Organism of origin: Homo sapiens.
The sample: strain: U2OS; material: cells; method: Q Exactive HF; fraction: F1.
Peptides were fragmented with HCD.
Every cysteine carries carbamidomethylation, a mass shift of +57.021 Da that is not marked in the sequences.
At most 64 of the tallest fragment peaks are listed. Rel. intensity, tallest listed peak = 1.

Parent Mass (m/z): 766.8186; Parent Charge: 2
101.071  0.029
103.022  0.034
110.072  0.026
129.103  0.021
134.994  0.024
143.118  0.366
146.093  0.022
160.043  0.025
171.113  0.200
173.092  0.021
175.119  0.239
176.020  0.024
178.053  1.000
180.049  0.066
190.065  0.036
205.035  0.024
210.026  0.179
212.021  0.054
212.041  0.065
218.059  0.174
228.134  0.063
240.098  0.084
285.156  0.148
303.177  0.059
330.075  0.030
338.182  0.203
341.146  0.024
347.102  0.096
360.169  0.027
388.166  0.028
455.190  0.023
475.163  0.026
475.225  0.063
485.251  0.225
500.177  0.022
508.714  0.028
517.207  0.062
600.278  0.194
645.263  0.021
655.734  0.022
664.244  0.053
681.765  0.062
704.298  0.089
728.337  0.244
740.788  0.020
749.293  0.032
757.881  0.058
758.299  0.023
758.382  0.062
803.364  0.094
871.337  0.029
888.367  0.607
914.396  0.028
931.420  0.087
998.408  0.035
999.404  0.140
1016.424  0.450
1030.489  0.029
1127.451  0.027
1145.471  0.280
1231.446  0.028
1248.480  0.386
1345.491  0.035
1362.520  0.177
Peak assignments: 175.12 is y1 | 338.18 is y2 | 485.25 is y3 | 600.28 is y4 | 728.34 is y5 | 888.37 is y6 | 1016.42 is y7 | 508.71 is y7²⁺ | 1145.47 is y8 | 228.13 is b2 | 388.17 is b3 | 517.21 is b4 | 645.26 is b5 | 871.34 is y6-NH3 | 998.41 is y7-H2O | 999.40 is y7-NH3 | 1127.45 is y8-H2O | 500.18 is b4-NH3 | 360.17 is a3 | 758.30 is precursor-NH3²⁺ | 101.07 is imm Q
Proposed sequence: LNCEQCQDFYR
Estimated probability: 0.99
Also possible: nothing close
Modifications: only the fixed ones | Monoisotopic mass: 1531.6184 Da | Matched intensity: 42% | Order not fixed by the main ion series: L1-N2